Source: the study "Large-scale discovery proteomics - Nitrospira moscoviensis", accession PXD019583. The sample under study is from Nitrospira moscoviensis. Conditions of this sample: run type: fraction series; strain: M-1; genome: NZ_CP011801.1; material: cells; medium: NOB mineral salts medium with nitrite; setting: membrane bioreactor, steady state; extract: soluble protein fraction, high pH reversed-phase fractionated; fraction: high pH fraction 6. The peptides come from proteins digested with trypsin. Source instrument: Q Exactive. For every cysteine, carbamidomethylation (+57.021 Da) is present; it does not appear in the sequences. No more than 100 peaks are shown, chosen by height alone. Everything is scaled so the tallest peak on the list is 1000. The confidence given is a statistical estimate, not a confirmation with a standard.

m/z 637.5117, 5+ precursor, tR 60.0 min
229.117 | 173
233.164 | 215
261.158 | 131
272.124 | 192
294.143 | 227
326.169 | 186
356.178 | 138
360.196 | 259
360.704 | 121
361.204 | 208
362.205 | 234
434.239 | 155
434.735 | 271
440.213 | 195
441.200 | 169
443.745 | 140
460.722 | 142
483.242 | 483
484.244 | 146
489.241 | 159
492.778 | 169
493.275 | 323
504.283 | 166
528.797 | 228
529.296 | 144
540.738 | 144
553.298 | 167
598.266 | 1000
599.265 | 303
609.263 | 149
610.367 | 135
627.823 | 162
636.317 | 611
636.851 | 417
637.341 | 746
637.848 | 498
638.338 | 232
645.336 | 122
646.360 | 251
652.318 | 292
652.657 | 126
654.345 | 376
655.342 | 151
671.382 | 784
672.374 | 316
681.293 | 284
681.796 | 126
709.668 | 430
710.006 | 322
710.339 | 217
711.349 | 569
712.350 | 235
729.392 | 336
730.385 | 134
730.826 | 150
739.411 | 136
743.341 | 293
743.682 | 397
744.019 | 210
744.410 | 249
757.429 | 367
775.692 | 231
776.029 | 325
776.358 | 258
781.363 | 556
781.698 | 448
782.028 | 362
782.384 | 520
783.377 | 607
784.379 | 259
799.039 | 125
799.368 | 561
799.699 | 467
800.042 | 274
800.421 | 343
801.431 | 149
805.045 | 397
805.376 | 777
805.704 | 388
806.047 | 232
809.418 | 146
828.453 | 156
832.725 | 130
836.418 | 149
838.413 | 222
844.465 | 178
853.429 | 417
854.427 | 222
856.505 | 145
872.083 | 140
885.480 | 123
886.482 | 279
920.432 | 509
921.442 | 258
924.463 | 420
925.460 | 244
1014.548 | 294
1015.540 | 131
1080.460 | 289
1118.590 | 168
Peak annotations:
y3 360.196
y4 489.241
y6 783.377
y7 920.432
y7^2+ 460.722
y8 1080.460
y8^2+ 540.738
y9^2+ 609.263
y11^2+ 681.293
y12^2+ 730.826
y16^3+ 652.318
y18^3+ 709.668
y19^3+ 743.341
y20^3+ 781.363
y21^3+ 805.045
b4-H2O 440.213
b4-NH3 441.200
b5-H2O 553.298
b6-H2O 654.345
b16-H2O^2+ 853.429
y16^3+ 13C 652.657
b6-H2O 13C 655.342
y11^2+ 13C 681.796
y18^3+ 13C 710.006
y18^3+ 13C2 710.339
y19^3+ 13C 743.682
y19^3+ 13C2 744.019
y20^3+ 13C 781.698
y20^3+ 13C2 782.028
y6 13C 784.379
y21^3+ 13C 805.376
y21^3+ 13C2 805.704
y7 13C 921.442
Putative peptide: QTVELTVANTGDRPIQVGSHCHFFEANR
Est. probability: 99%
Modified residues: only the fixed ones
Elemental formula: C136H211N43O44S
Mass error: -3.0 ppm
Matched intensity: 35%
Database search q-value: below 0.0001
Protein: Urease subunit beta (ureB, A0A0K2G9Q4)
Species: Nitrospira moscoviensis
Order not shown by the fragments: Q1-V7, G11-D12, R13-Q16, G18-S19, A26-R28
Probable co-eluting peptide: GVDFVFHAAALK (2+), giving b3 272.124, y6 610.367, y7 757.429, y8 856.505, y10 1118.590